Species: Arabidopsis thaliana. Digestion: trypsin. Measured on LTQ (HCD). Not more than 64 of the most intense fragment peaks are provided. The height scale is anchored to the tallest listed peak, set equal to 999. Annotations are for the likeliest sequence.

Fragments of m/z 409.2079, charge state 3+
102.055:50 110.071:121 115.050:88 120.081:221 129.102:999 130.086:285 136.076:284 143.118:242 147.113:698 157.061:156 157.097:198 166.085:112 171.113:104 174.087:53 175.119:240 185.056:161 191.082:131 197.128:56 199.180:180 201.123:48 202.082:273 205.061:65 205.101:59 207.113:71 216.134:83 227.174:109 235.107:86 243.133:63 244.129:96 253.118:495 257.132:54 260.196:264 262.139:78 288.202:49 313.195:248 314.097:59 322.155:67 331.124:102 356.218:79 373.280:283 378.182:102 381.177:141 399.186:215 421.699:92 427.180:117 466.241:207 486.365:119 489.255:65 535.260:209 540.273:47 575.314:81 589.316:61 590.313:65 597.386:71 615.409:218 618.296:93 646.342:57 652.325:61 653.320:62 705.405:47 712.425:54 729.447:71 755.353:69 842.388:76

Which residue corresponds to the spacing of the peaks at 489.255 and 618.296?
For a gap of 129.041, the match is glutamate (E), with residue mass 129.043.

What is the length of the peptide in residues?
A total of 11 residues.

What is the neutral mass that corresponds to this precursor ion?
1224.602 Da [(m/z − 1.00728) × 3].

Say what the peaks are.
175.119 is y1 | 489.255 is y3 | 618.296 is y4 | 755.353 is y5 | 378.182 is y5 2+ | 842.388 is y6 | 421.699 is y6 2+ | 535.260 is y9 2+ | 157.097 is b2 | 129.102 is a2 | 102.055 is E immonium | 110.071 is H immonium

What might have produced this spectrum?
GVGGLSHEQWR (0.99)

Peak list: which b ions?
b2.

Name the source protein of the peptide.
DNA damage-binding protein 1a (DDB1A, Q9M0V3), residues 1022 to 1032 (shared; other genes: 4).

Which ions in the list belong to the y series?
y1, y3, y4, y5, y6 and y9.